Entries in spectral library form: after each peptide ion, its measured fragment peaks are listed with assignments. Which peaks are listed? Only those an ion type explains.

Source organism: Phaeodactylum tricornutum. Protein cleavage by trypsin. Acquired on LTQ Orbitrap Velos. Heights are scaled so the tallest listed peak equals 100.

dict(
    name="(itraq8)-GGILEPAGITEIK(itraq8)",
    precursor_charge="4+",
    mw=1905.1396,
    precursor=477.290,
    masses=[102.055, 226.118, 231.097, 243.133, 282.704, 305.209, 339.202, 419.253, 451.315, 504.342, 532.336, 564.398, 566.846, 569.292, 631.365, 645.421, 687.909, 693.440, 774.462, 794.489, 999.574],
    heights=[11, 8, 4, 6, 17, 4, 7, 15, 100, 6, 43, 44, 45, 7, 8, 18, 6, 7, 29, 13, 12],
    ann=["imm(E)", "int PAG", "int TE", "int LE", "y2++", "cleaved tag", "int PAGI", "b2", "y1", "a3", "b3", "y2", "y8++", "int PAGITE", "y9++", "b4", "y10++", "y3", "b5", "y4", "b8"]
)
Confidence: firm

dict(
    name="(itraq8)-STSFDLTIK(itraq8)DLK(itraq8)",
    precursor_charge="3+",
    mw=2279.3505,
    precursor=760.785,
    masses=[305.209, 392.241, 451.314, 556.361, 564.399, 679.426, 719.979, 754.782, 801.469, 842.413, 858.984, 915.529, 955.495, 1038.540, 1056.542],
    heights=[61, 30, 100, 25, 83, 48, 40, 37, 26, 93, 67, 23, 28, 28, 24],
    ann=["cleaved tag", "b1", "y1", "y4++", "y2", "y3", "y7++", "precursor-H2O+++", "b9++", "b5", "b10++", "b11++", "b6", "b7-H2O", "b7"]
)
Confidence: firm

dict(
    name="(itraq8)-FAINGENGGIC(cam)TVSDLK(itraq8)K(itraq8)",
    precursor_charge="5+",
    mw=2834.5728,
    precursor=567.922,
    masses=[133.043, 305.209, 442.310, 451.316, 452.281, 498.854, 523.315, 556.365, 599.881, 636.400, 649.416, 699.940, 779.957, 950.532, 1164.595],
    heights=[16, 17, 21, 76, 22, 17, 52, 19, 100, 21, 23, 29, 45, 8, 10],
    ann=["imm(C(cam))", "cleaved tag", "y2++", "y1", "b1", "y3++", "b2", "y4++", "y5++", "b3", "y6++", "y7++", "y8++", "y12++", "b9"]
)
Confidence: firm

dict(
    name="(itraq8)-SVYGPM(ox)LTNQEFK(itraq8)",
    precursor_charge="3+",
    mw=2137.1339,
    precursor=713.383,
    masses=[136.075, 243.109, 245.095, 302.116, 305.210, 392.241, 419.241, 451.315, 463.316, 465.181, 473.300, 491.311, 598.384, 654.372, 709.416, 711.394, 727.426, 838.461, 855.485, 891.486, 952.496, 955.482, 969.526, 1053.542, 1068.566, 1070.570],
    heights=[11, 11, 21, 11, 16, 28, 9, 61, 11, 8, 14, 51, 84, 62, 12, 100, 44, 12, 17, 15, 9, 56, 28, 8, 13, 22],
    ann=["imm(Y)", "int NQ", "int PM(ox)", "int GPM(ox)", "cleaved tag", "b1", "y4-H2O++", "y1", "a2", "int YGPM(ox)", "b2-H2O", "b2", "y2", "b3", "y3-H2O", "b4", "y3", "y4-NH3", "y4", "b6-CH4SO", "y5-NH3", "b6", "y5", "y6-NH3", "b7", "y6"]
)
Confidence: firm

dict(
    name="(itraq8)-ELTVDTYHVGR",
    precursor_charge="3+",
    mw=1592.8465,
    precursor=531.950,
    masses=[110.071, 136.075, 232.141, 234.637, 305.210, 316.171, 331.208, 366.693, 424.205, 434.252, 468.267, 473.737, 524.264, 525.951, 526.285, 547.336, 630.372, 631.326, 648.385, 732.372, 847.404, 862.478, 946.471, 963.521],
    heights=[27, 48, 31, 43, 38, 21, 28, 44, 37, 49, 91, 26, 27, 90, 96, 59, 38, 44, 63, 36, 100, 44, 27, 28],
    ann=["imm(H)", "imm(Y)", "y2", "y4++", "cleaved tag", "y5++", "y3", "y6++", "y7++", "b1", "y4", "y8++", "y9++", "precursor-H2O+++", "precursor-NH3+++", "b2", "b3-H2O", "y5", "b3", "y6", "y7", "b5", "y8", "b6"]
)
Confidence: good

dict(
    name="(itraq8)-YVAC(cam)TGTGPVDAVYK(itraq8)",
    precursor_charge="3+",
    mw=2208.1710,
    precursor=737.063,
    masses=[136.075, 155.081, 305.209, 312.155, 369.176, 383.192, 451.315, 468.273, 567.342, 614.378, 638.378, 713.447, 784.486, 798.411, 899.519, 956.477, 1039.509, 1057.526, 1095.639, 1114.546],
    heights=[7, 9, 20, 23, 18, 9, 44, 27, 32, 100, 26, 27, 20, 19, 27, 15, 6, 28, 8, 39],
    ann=["imm(Y)", "int GP", "cleaved tag", "int PVD", "int GPVD", "int PVDA", "y1", "b1", "b2", "y2", "b3", "y3", "y4", "b4", "y5", "b6", "b7-H2O", "b7", "y7", "b8"]
)
Confidence: firm